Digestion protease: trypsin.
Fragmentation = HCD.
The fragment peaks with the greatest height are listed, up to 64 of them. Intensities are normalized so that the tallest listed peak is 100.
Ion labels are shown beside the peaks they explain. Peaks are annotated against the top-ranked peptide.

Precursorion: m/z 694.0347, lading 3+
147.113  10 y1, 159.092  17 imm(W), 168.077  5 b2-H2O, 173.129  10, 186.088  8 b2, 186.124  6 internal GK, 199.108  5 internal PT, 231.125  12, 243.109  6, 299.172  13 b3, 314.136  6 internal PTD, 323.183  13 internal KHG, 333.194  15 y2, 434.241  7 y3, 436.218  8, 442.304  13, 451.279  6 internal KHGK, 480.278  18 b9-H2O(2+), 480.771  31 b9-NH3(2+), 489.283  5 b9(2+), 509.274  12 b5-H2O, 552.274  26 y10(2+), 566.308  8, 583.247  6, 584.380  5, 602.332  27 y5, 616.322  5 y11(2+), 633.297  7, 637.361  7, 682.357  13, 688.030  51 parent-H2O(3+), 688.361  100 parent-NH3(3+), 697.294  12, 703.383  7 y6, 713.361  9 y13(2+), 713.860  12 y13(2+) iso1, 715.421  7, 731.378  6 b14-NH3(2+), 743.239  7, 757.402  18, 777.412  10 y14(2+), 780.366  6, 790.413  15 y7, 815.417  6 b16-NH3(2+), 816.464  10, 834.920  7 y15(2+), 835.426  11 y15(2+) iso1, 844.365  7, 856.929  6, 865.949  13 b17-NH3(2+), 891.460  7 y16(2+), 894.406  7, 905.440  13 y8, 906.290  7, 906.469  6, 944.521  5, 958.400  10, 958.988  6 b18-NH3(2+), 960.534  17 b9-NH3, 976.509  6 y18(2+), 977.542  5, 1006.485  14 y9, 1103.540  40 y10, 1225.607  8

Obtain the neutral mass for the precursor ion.
Neutral mass = 3 × (m/z − 1.00728) = 2079.082 Da.

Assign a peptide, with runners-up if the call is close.
QGLLDKHGKPTDSTPATWK
Probability correct: 0.99
Could also be: nothing close

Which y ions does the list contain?
y1, y2, y3, y5, y6, y7, y8, y9, y10, y11, y13, y14, y15, y16 and y18.